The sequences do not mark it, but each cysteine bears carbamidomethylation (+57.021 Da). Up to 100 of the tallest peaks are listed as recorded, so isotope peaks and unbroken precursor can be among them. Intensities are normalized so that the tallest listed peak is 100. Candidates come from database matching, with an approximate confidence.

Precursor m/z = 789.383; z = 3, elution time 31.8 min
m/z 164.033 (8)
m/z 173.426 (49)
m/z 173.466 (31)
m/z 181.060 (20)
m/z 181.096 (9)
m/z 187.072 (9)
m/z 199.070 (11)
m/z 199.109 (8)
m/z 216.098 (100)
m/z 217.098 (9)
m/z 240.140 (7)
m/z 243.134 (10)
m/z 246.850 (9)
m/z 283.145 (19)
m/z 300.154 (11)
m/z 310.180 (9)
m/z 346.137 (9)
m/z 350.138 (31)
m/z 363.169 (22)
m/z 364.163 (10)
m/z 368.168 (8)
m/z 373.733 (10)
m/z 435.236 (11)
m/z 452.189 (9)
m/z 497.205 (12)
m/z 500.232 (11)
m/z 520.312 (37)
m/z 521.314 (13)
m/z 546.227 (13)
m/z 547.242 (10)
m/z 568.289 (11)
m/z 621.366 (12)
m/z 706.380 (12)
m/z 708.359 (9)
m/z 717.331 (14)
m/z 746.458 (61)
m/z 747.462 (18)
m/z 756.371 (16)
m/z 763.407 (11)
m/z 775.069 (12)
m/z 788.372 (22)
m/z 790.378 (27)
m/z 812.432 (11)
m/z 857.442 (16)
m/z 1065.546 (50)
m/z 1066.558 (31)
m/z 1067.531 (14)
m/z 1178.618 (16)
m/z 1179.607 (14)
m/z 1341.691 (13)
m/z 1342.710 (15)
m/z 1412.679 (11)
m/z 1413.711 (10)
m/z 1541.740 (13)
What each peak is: 310.180 y2 +YK, 520.312 y4 +PL, 621.366 y5 +T, 1065.546 y8 +YQH[Oxidation], 1178.618 y9 +L, 1341.691 y10 +Y, 1541.740 y12 +EA, 216.098 b2 +SQ, 363.169 b3 +F, 1067.531 y17-NH3++, 199.070 b2-NH3, 346.137 b3-NH3, 350.138 int(YGE), 497.205 int(FYGE), 521.314 y4 isotope, 1066.558 y8 isotope
Likeliest peptide: SQFYGEIEAYLYQH[Oxidation]TPLYK
Confidence: 0.70

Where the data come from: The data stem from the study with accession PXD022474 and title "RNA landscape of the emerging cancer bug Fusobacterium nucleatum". The sample derives from Fusobacterium nucleatum subsp. nucleatum ATCC 23726. The sample: strain: ATCC 23726. Digest: trypsin. Note that the data were acquired on Orbitrap Fusion with HCD fragmentation.